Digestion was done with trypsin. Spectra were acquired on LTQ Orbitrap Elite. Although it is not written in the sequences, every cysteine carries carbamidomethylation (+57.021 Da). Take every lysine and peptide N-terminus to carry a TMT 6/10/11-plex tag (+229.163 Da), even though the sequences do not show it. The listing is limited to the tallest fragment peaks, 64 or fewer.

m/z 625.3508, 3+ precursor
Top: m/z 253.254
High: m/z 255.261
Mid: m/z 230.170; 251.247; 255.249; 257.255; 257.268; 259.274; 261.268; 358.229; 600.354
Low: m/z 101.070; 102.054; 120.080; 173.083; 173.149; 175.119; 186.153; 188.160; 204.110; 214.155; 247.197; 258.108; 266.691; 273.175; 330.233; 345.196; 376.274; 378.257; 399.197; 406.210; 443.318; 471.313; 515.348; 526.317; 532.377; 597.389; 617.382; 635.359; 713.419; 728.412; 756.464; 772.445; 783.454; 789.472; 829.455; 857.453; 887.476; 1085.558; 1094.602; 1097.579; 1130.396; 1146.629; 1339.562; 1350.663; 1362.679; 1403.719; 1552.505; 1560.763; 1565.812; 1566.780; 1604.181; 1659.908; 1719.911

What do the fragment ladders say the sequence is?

The precursor at m/z 625.3508, charge 3+, has a neutral mass of 1873.031 Da.

Reading from the C-terminal end, the y series starts at water plus a proton (19.018):
y1 175.119: +156.101 = R
y2 532.377: +357.258 = K(+229.16)
y4 789.472: +257.095 = a mass that would fit C(+57.02) + P, or E + Q
y? 1146.629: +357.157 = a gap (residues unknown)
y? 1403.719: +257.090 = a mass that would fit C(+57.02) + P, or E + Q
From the final y ion to the whole peptide (MH+): 470.32 = a mass that would fit L/I + Q, after taking off the terminal +229.16

Here is the b series, read from the N-terminus and starting from a proton (1.007):
b1 358.229: +357.222 = Q with the terminal +229.16
b2 471.313: +113.084 = L/I
b3 600.354: +129.041 = E
b4 728.412: +128.058 = Q
b5 857.453: +129.041 = E
b7 1085.558: +228.105 = a mass that would fit D + L/I, or E + V, or M + P, or N + N

Together the steps give QLEQE[228.105 Da][257.095 Da]KR, with each open stretch written as its mass. Mass does not tell L from I, so L stands for either.

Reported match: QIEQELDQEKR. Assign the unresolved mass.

228.105 = LD (calculated 228.111)
257.095 = QE (calculated 257.101)
Calculated mass 1873.031 Da; observed 1873.031 Da.

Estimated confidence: near certain, 99%
Fragment annotation:
175.12 → y_1
532.38 → y_2
266.69 → y_2 2+
789.47 → y_4
1146.63 → y_7
1403.72 → y_9
358.23 → b_1
471.31 → b_2
600.35 → b_3
728.41 → b_4
857.45 → b_5
1085.56 → b_7
515.35 → y_2-NH3
772.45 → y_4-NH3
887.48 → y_5-NH3
330.23 → a_1
443.32 → a_2
829.46 → a_5
101.07 → immonium Q
102.05 → immonium E
230.17 → tag ion